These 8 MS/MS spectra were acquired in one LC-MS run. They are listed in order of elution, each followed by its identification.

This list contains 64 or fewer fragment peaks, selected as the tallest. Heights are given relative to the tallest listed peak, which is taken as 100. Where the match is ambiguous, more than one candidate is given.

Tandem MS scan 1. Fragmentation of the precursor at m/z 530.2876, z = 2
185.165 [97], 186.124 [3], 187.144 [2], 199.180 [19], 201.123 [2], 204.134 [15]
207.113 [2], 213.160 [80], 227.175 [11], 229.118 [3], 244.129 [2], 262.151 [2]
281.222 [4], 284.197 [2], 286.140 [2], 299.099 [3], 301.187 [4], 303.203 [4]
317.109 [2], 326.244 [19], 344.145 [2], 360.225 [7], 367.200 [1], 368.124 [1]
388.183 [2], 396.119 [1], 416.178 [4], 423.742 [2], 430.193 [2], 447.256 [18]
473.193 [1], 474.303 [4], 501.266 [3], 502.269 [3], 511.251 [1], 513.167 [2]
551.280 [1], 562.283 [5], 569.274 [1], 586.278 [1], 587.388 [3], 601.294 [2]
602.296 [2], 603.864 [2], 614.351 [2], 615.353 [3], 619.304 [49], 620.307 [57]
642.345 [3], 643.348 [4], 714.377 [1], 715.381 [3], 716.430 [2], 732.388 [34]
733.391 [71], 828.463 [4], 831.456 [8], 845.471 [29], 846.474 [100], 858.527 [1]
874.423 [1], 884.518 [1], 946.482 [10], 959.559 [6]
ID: IDDELLVSR [90%]
Modified residues: none | Theoretical neutral mass: 1058.5608 Da | Backbone bonds with an ion: 6 of 8 | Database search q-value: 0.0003 | Organism: Chaetomium thermophilum | Order not shown by the fragments: L6-V7, S8-R9
Labelled peaks:
185.165 [97] = ?, 186.124 [3] = ?, 187.144 [2] = ?, 199.180 [19] = ?, 201.123 [2] = a2, 204.134 [15] = ?
207.113 [2] = ?, 213.160 [80] = ?, 227.175 [11] = ?, 229.118 [3] = b2, 244.129 [2] = ?, 262.151 [2] = y2
281.222 [4] = ?, 284.197 [2] = ?, 286.140 [2] = ?, 299.099 [3] = ?, 301.187 [4] = ?, 303.203 [4] = ?
317.109 [2] = ?, 326.244 [19] = ?, 344.145 [2] = b3, 360.225 [7] = ?, 367.200 [1] = ?, 368.124 [1] = ?
388.183 [2] = ?, 396.119 [1] = ?, 416.178 [4] = ?, 423.742 [2] = ?, 430.193 [2] = ?, 447.256 [18] = ?
473.193 [1] = b4, 474.303 [4] = y4, 501.266 [3] = ?, 502.269 [3] = ?, 511.251 [1] = ?, 513.167 [2] = ?
551.280 [1] = ?, 562.283 [5] = ?, 569.274 [1] = ?, 586.278 [1] = b5, 587.388 [3] = y5, 601.294 [2] = ?
602.296 [2] = ?, 603.864 [2] = ?, 614.351 [2] = ?, 615.353 [3] = ?, 619.304 [49] = ?, 620.307 [57] = ?
642.345 [3] = ?, 643.348 [4] = ?, 714.377 [1] = ?, 715.381 [3] = ?, 716.430 [2] = y6, 732.388 [34] = ?
733.391 [71] = ?, 828.463 [4] = ?, 831.456 [8] = y7, 845.471 [29] = ?, 846.474 [100] = ?, 858.527 [1] = ?
874.423 [1] = ?, 884.518 [1] = ?, 946.482 [10] = y8, 959.559 [6] = ?
Likely also present: VIILGDSGVGK, charge 2, m/z 529.32; its peaks: 204.134 (y2), 213.160 (b2), 303.203 (y3), 326.244 (b3), 360.225 (y4), 447.256 (y5), 562.283 (y6), 619.304 (y7), 732.388 (y8), 845.471 (y9)

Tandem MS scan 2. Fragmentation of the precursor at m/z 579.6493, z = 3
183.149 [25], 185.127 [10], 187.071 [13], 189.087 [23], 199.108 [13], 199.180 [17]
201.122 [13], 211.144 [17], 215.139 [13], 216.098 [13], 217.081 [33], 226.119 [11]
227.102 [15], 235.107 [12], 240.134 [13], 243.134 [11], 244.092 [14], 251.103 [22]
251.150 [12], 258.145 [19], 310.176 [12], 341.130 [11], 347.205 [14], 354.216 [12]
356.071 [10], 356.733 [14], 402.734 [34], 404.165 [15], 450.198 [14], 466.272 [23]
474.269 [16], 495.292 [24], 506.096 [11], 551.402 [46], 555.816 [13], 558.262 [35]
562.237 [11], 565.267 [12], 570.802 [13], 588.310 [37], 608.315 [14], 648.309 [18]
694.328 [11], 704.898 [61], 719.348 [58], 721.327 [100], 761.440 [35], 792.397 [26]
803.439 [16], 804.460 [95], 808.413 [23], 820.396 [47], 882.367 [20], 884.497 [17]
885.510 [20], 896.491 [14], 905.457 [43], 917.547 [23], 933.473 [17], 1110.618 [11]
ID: RTGDQYVLPGNIIYK [90%]
Modified residues: none | Theoretical neutral mass: 1735.9257 Da | Backbone bonds with an ion: 5 of 14 | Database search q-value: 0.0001 | Organism: Chaetomium thermophilum | Order not shown by the fragments: R1-Q5, P9-I13, Y14-K15
Labelled peaks:
183.149 [25] = ?, 185.127 [10] = ?, 187.071 [13] = ?, 189.087 [23] = ?, 199.108 [13] = ?, 199.180 [17] = ?
201.122 [13] = ?, 211.144 [17] = ?, 215.139 [13] = ?, 216.098 [13] = ?, 217.081 [33] = ?, 226.119 [11] = ?
227.102 [15] = ?, 235.107 [12] = ?, 240.134 [13] = ?, 243.134 [11] = ?, 244.092 [14] = ?, 251.103 [22] = ?
251.150 [12] = ?, 258.145 [19] = ?, 310.176 [12] = y2, 341.130 [11] = ?, 347.205 [14] = ?, 354.216 [12] = ?
356.071 [10] = ?, 356.733 [14] = ?, 402.734 [34] = y7(2+), 404.165 [15] = ?, 450.198 [14] = ?, 466.272 [23] = ?
474.269 [16] = ?, 495.292 [24] = int(PGNII), 506.096 [11] = ?, 551.402 [46] = ?, 555.816 [13] = ?, 558.262 [35] = b5
562.237 [11] = ?, 565.267 [12] = ?, 570.802 [13] = ?, 588.310 [37] = ?, 608.315 [14] = ?, 648.309 [18] = ?
694.328 [11] = ?, 704.898 [61] = ?, 719.348 [58] = ?, 721.327 [100] = b6, 761.440 [35] = ?, 792.397 [26] = a7
803.439 [16] = ?, 804.460 [95] = y7, 808.413 [23] = ?, 820.396 [47] = b7, 882.367 [20] = ?, 884.497 [17] = ?
885.510 [20] = ?, 896.491 [14] = ?, 905.457 [43] = ?, 917.547 [23] = y8, 933.473 [17] = b8, 1110.618 [11] = ?

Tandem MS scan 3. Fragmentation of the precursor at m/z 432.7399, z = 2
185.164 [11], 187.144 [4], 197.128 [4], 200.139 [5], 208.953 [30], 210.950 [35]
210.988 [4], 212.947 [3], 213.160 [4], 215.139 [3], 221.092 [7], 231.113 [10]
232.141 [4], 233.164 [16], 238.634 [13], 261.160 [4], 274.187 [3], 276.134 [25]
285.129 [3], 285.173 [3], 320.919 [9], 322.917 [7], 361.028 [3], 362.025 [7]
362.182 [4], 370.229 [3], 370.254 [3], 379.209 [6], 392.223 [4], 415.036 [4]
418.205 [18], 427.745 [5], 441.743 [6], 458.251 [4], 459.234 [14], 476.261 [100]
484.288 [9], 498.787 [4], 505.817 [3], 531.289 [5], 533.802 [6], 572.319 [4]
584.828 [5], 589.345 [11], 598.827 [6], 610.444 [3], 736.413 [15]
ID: GAFLPGFR [99%]
Modified residues: none | Theoretical neutral mass: 863.4654 Da | Backbone bonds with an ion: 4 of 7 | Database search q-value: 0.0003 | Organism: Chaetomium thermophilum | Order not shown by the fragments: G1-A2, G6-R8
Labelled peaks:
185.164 [11] = ?, 187.144 [4] = ?, 197.128 [4] = ?, 200.139 [5] = ?, 208.953 [30] = ?, 210.950 [35] = ?
210.988 [4] = ?, 212.947 [3] = ?, 213.160 [4] = ?, 215.139 [3] = ?, 221.092 [7] = ?, 231.113 [10] = ?
232.141 [4] = ?, 233.164 [16] = int(FL-CO), 238.634 [13] = y4(2+), 261.160 [4] = int(FL), 274.187 [3] = ?, 276.134 [25] = b3
285.129 [3] = ?, 285.173 [3] = ?, 320.919 [9] = ?, 322.917 [7] = ?, 361.028 [3] = ?, 362.025 [7] = ?
362.182 [4] = y3-NH3, 370.229 [3] = ?, 370.254 [3] = ?, 379.209 [6] = y3, 392.223 [4] = ?, 415.036 [4] = ?
418.205 [18] = ?, 427.745 [5] = ?, 441.743 [6] = ?, 458.251 [4] = y4-H2O, 459.234 [14] = y4-NH3, 476.261 [100] = y4
484.288 [9] = ?, 498.787 [4] = ?, 505.817 [3] = ?, 531.289 [5] = ?, 533.802 [6] = ?, 572.319 [4] = y5-NH3
584.828 [5] = ?, 589.345 [11] = y5, 598.827 [6] = ?, 610.444 [3] = ?, 736.413 [15] = y6

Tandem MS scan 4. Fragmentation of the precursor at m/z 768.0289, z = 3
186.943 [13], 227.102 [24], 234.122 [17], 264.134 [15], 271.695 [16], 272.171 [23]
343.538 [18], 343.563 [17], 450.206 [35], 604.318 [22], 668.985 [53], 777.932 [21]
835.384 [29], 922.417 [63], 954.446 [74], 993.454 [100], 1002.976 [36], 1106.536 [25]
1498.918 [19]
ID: [-17.0265]-QVSPPSMVYSHIASAC[+57.0215]GFQPR [90%]
Modified residues: cyclisation to pyroglutamate on the N-terminus and carbamidomethylation on C16 | Theoretical neutral mass: 2301.0671 Da | Backbone bonds with an ion: 8 of 20 | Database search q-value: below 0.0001 | Organism: Chaetomium thermophilum | Order not shown by the fragments: Q1-S3, P5-H11, A15-C16, G17-Q19, P20-R21
Labelled peaks:
186.943 [13] = ?, 227.102 [24] = ?, 234.122 [17] = ?, 264.134 [15] = ?, 271.695 [16] = ?, 272.171 [23] = y2
343.538 [18] = ?, 343.563 [17] = ?, 450.206 [35] = ?, 604.318 [22] = y5, 668.985 [53] = y18(3+), 777.932 [21] = ?
835.384 [29] = y7, 922.417 [63] = y8, 954.446 [74] = y17(2+), 993.454 [100] = y9, 1002.976 [36] = y18(2+), 1106.536 [25] = y10
1498.918 [19] = ?

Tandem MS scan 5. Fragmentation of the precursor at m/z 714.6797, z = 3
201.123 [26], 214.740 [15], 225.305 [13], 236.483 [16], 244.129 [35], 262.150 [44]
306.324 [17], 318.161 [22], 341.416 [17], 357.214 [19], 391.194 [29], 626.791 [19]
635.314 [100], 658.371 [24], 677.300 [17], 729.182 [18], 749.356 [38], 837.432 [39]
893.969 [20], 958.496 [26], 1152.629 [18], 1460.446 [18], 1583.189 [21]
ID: TAALFNYLEQNQNPFESR [90%]
Modified residues: none | Theoretical neutral mass: 2141.0178 Da | Backbone bonds with an ion: 6 of 17 | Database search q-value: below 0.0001 | Organism: Chaetomium thermophilum | Order not shown by the fragments: T1-A3, F5-Q12, P14-F15, S17-R18
Labelled peaks:
201.123 [26] = ?, 214.740 [15] = ?, 225.305 [13] = ?, 236.483 [16] = ?, 244.129 [35] = b3, 262.150 [44] = y2
306.324 [17] = ?, 318.161 [22] = y5(2+), 341.416 [17] = ?, 357.214 [19] = b4, 391.194 [29] = y3, 626.791 [19] = ?
635.314 [100] = y5, 658.371 [24] = ?, 677.300 [17] = ?, 729.182 [18] = ?, 749.356 [38] = y6, 837.432 [39] = ?
893.969 [20] = ?, 958.496 [26] = ?, 1152.629 [18] = ?, 1460.446 [18] = ?, 1583.189 [21] = ?

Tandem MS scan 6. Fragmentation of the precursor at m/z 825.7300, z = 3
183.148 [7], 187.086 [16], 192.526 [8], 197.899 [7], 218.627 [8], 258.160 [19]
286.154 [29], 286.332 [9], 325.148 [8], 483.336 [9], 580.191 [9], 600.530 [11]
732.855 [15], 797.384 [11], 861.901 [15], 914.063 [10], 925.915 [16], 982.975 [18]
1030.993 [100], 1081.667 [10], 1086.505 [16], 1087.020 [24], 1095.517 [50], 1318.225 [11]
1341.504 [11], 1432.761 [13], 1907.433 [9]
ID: VWEPLEEQPRPGQWEYFER [90%]
Modified residues: none | Theoretical neutral mass: 2474.1655 Da | Backbone bonds with an ion: 5 of 18 | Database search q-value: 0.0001 | Organism: Chaetomium thermophilum | Order not shown by the fragments: V1-W2, P4-L5, E6-Q8, P9-F17, E18-R19
Labelled peaks:
183.148 [7] = ?, 187.086 [16] = ?, 192.526 [8] = ?, 197.899 [7] = ?, 218.627 [8] = ?, 258.160 [19] = a2
286.154 [29] = b2, 286.332 [9] = ?, 325.148 [8] = ?, 483.336 [9] = ?, 580.191 [9] = ?, 600.530 [11] = ?
732.855 [15] = y11(2+), 797.384 [11] = ?, 861.901 [15] = ?, 914.063 [10] = ?, 925.915 [16] = y14(2+), 982.975 [18] = ?
1030.993 [100] = y16(2+), 1081.667 [10] = ?, 1086.505 [16] = b17(2+), 1087.020 [24] = ?, 1095.517 [50] = y17(2+), 1318.225 [11] = ?
1341.504 [11] = ?, 1432.761 [13] = ?, 1907.433 [9] = ?

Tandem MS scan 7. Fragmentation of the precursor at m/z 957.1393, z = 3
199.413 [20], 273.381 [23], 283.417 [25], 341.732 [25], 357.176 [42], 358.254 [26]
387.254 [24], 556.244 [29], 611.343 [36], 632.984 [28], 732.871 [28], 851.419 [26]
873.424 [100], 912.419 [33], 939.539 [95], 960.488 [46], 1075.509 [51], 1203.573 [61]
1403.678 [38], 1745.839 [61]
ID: GGGGGGNVNELIVPSGTSLQDFMAWIHR [90%]
Modified residues: none | Theoretical neutral mass: 2868.3977 Da | Backbone bonds with an ion: 8 of 27 | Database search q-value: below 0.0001 | Organism: Chaetomium thermophilum | Order not shown by the fragments: G1-V8, N9-L11, I12-V13, P14-T17, S18-L19, F22-A24, W25-R28
Labelled peaks:
199.413 [20] = ?, 273.381 [23] = ?, 283.417 [25] = ?, 341.732 [25] = ?, 357.176 [42] = int(NEL), 358.254 [26] = ?
387.254 [24] = ?, 556.244 [29] = b8, 611.343 [36] = y4, 632.984 [28] = ?, 732.871 [28] = ?, 851.419 [26] = ?
873.424 [100] = y15(2+), 912.419 [33] = b11, 939.539 [95] = ?, 960.488 [46] = y7, 1075.509 [51] = y8, 1203.573 [61] = y9
1403.678 [38] = y11, 1745.839 [61] = y15

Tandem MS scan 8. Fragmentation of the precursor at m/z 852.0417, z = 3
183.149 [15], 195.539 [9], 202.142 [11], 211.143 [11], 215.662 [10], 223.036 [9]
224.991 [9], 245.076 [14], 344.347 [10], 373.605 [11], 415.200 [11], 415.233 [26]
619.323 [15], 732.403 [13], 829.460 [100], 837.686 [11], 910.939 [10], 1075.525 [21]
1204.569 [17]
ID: LWDYGVDEGADEEDMPLAELMR [90%]
Modified residues: none | Theoretical neutral mass: 2553.1040 Da | Backbone bonds with an ion: 6 of 21 | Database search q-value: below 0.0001 | Organism: Chaetomium thermophilum | Order not shown by the fragments: L1-D3, Y4-E12, D14-M15, A18-R22
Labelled peaks:
183.149 [15] = int(PL-CO), 195.539 [9] = ?, 202.142 [11] = ?, 211.143 [11] = int(PL), 215.662 [10] = ?, 223.036 [9] = ?
224.991 [9] = ?, 245.076 [14] = int(DE), 344.347 [10] = ?, 373.605 [11] = ?, 415.200 [11] = b3, 415.233 [26] = y7(2+)
619.323 [15] = y5, 732.403 [13] = y6, 829.460 [100] = y7, 837.686 [11] = ?, 910.939 [10] = ?, 1075.525 [21] = y9
1204.569 [17] = y10

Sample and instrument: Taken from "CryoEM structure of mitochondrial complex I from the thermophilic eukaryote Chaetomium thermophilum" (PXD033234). The sample was prepared from Thermochaetoides thermophila. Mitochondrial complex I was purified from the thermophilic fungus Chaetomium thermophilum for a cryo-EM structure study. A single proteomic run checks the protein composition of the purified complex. Digested with trypsin. Instrument used: Orbitrap Fusion Lumos. Fragmentation used: HCD.